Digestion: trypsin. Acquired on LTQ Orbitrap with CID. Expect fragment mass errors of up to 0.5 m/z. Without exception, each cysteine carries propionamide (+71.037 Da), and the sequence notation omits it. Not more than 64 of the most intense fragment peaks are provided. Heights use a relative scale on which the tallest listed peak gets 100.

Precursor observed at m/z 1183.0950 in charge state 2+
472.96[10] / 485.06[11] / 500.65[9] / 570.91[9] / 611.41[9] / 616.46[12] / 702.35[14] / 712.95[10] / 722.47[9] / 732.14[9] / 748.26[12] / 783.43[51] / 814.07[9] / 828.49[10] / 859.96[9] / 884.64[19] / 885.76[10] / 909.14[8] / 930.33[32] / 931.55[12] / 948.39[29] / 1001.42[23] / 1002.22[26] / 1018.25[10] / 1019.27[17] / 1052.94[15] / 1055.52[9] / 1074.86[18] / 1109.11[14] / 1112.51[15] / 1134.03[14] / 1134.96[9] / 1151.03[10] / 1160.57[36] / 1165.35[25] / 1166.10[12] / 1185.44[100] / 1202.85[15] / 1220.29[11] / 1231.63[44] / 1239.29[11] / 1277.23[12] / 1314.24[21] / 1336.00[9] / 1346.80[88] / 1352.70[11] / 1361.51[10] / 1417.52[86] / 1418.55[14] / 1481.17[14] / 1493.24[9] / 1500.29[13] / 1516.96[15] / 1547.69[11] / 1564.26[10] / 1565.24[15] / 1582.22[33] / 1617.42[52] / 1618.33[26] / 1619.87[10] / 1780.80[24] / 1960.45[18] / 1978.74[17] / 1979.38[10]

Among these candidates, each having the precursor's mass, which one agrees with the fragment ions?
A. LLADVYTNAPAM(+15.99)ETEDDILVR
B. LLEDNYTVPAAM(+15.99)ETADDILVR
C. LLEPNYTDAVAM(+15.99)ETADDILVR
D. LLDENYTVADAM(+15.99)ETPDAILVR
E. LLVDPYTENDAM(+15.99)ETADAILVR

Option D. The b and y ion matches total 3 for A, 9 for B, 3 for C, 20 for D and 7 for E.

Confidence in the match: very likely
Explained peaks:
783.43: y7+
884.64: y8+
1160.57: y10+
1231.63: y11+
616.46: y11++
1346.80: y12+
1417.52: y13+
1617.42: y15+
1780.80: y16+
748.26: b6+
948.39: b8+
1019.27: b9+
1352.70: b12+
1978.74: b18+
930.33: b8-H2O+
1001.42: b9-H2O+
1002.22: b9-NH3+
885.76: y8+ isotope
1418.55: y13+ isotope
1618.33: y15+ isotope